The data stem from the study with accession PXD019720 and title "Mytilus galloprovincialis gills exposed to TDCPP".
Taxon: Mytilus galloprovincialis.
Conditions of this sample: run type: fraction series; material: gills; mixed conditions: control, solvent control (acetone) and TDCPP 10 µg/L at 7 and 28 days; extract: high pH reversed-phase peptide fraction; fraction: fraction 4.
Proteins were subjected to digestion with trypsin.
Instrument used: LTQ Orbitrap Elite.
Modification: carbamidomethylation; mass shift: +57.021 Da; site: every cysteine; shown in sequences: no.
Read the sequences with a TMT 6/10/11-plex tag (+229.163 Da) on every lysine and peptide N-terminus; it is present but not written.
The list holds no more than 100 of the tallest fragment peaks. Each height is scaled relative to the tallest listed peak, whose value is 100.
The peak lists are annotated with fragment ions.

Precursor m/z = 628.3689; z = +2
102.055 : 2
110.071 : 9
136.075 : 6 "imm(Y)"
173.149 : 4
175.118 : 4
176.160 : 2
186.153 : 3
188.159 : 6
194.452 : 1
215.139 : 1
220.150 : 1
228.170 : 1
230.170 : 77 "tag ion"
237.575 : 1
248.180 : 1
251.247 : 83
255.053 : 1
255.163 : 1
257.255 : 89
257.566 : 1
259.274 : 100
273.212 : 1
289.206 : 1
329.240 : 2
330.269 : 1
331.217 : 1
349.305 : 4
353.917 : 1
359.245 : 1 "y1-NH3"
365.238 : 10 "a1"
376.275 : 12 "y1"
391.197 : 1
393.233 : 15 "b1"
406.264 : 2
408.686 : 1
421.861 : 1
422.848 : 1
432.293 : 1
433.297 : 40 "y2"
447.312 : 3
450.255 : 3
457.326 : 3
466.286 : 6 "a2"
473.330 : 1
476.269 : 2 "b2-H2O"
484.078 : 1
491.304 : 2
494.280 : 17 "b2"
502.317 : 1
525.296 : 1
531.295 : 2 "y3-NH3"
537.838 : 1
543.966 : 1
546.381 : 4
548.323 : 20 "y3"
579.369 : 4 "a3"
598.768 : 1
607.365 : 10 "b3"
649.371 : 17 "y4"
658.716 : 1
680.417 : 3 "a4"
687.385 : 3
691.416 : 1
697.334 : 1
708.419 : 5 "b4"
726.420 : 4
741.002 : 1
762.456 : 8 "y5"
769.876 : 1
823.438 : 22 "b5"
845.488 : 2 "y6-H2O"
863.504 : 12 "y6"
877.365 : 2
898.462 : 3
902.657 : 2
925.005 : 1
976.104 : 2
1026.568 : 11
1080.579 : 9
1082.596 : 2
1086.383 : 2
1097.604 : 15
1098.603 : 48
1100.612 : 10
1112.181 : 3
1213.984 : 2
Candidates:
* YTLTN[Deamidated]GK: 0.50
* YTITN[Deamidated]GK: 0.50
I/L variants: identical fragment masses.
Precursor neutral mass: 1254.723 Da